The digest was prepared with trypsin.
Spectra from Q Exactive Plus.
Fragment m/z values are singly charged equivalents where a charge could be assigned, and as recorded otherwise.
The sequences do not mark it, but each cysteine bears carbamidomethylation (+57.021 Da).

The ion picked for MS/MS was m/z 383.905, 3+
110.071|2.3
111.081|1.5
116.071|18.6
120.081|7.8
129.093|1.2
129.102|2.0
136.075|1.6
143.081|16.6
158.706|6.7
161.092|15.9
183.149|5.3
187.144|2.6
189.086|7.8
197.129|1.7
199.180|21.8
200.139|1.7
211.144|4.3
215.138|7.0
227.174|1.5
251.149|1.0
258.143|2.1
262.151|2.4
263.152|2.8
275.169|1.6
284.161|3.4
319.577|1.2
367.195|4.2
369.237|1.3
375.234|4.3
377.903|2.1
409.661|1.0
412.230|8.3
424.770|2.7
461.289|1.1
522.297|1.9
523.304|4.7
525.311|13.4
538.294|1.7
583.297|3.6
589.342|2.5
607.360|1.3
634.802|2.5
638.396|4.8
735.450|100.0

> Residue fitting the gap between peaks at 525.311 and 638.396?
It works out to 113.085, which fits leucine or isoleucine (L/I) (residue mass 113.084).

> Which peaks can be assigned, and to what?
275.169 y2; 412.230 y3; 525.311 y4; 638.396 y5; 735.450 y6; 424.770 y7++; 189.086 b2; 129.102 y1-H2O; 258.143 y2-NH3; 284.161 b3-H2O; 161.092 a2; 377.903 precursor-H2O+++; 183.149 int. IP-CO; 187.144 int. TL-CO; 197.129 int. TL-H2O; 199.180 int. LI-CO; 211.144 int. IP; 215.138 int. TL; 227.174 int. LI; 251.149 int. LH; 461.289 int. PILH; 589.342 int. PILHQ; 110.071 immonium H

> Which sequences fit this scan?
#1 STLIPILHQK	almost certain, 99%